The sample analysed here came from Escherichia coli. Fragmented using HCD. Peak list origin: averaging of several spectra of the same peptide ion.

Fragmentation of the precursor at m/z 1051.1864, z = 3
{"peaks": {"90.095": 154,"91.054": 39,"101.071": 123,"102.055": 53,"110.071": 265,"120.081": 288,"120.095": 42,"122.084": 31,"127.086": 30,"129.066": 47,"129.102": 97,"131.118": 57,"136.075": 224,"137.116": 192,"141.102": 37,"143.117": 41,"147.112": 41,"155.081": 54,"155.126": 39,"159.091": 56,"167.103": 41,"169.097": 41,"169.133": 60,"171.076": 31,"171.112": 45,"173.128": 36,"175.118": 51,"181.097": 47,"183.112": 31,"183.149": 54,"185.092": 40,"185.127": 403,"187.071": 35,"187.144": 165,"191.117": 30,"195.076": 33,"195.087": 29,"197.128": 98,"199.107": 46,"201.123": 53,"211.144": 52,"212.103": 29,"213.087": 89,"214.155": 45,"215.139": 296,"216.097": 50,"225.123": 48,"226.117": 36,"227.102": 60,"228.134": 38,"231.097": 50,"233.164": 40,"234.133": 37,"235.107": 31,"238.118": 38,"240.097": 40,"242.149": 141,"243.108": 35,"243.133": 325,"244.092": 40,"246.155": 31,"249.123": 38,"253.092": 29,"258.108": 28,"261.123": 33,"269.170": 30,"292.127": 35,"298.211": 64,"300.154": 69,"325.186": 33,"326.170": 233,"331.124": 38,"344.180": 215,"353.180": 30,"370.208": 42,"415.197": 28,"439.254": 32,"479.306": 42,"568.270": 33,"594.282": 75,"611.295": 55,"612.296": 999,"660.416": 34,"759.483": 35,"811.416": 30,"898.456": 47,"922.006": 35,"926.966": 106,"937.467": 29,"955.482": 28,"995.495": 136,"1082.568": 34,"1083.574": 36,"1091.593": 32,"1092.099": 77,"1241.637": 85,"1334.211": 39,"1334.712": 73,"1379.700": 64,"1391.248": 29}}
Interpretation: IETLFTNDLDHGPYISETLR(+10)VDPTNDR(+10)
Est. probability: 90%
Modified residues: a heavy SILAC label on R20 and a heavy SILAC label on R27
Monoisotopic mass: 3150.5373 Da
Share of listed intensity explained: 57%
Backbone bonds with an ion: 8 of 26
Protein match: DNA-directed RNA polymerase subunit beta (rpoB, P0A8V2)
Organism: Escherichia coli
Peaks accounted for: 185.127 y(1) +R(+10); 300.154 y(2) +D; 612.296 y(5) +PTN; 898.456 y(15) 2+; 926.966 y(16) 2+ +G; 995.495 y(17) 2+ +H; 243.133 b(2) +IE; 344.180 b(3) +T; 249.123 y(4)-H2O 2+; 594.282 y(5)-H2O; 225.123 b(2)-H2O; 326.170 b(3)-H2O; 439.254 b(4)-H2O; 215.139 a(2); 127.086 internal-GP-CO; 155.081 internal-GP; 171.112 internal-PT-CO; 173.128 internal-IS-CO; 181.097 internal-PT-H2O; 183.112 internal-IS-H2O; 185.092 internal-DP-CO; 195.087 internal-HG; 199.107 internal-PT; 201.123 internal-IS; 213.087 internal-DP; 216.097 internal-TN; 231.097 internal-ET; 253.092 internal-DH; 261.123 internal-PY; 331.124 internal-TND; 102.055 imm(E); 110.071 imm(H); 120.081 imm(F); 136.075 imm(Y)